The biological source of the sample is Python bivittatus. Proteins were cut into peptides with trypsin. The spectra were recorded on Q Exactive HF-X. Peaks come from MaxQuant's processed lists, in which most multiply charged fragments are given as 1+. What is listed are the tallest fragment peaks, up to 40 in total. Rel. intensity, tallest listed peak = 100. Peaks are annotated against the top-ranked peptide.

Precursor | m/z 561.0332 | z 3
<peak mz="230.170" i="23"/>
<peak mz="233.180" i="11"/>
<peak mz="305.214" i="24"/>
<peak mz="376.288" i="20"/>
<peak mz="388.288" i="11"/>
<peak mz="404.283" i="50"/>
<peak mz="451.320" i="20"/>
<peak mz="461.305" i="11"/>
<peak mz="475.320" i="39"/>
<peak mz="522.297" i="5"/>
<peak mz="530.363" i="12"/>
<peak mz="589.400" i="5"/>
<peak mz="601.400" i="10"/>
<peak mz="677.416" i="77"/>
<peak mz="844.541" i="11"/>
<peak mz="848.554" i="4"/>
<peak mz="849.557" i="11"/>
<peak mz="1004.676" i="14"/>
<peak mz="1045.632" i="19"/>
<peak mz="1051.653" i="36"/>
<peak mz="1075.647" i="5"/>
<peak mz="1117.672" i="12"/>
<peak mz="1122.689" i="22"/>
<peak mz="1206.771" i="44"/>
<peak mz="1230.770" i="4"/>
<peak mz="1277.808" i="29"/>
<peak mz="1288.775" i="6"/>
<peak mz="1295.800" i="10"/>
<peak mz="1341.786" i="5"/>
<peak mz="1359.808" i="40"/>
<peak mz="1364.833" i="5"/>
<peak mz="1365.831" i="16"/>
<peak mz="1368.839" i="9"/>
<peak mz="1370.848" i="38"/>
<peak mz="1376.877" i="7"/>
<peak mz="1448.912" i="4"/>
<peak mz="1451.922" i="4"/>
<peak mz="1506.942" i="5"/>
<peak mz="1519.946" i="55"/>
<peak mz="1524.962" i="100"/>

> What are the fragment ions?
451.320 [y1 +K[TMTpro]], 677.416 [y3 +PE], 1206.771 [y5 +PK[TMTpro]], 1277.808 [y6 +A], 404.283 [b1 +[TMTpro]-V], 475.320 [b2 +A], 1004.676 [b4 +PK[TMTpro]], 1230.770 [b6 +PE], 376.288 [a1], 601.400 [int APK[TMTpro]], 305.214 [tag ion]

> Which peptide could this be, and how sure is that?
[TMTpro]-VAPK[TMTpro]PEK[TMTpro] - 95%

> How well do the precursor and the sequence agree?
From the calculated m/z, 561.0325, an error of +1.3 ppm follows.

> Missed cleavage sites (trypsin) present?
None.

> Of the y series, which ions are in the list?
y1, y3, y5 and y6.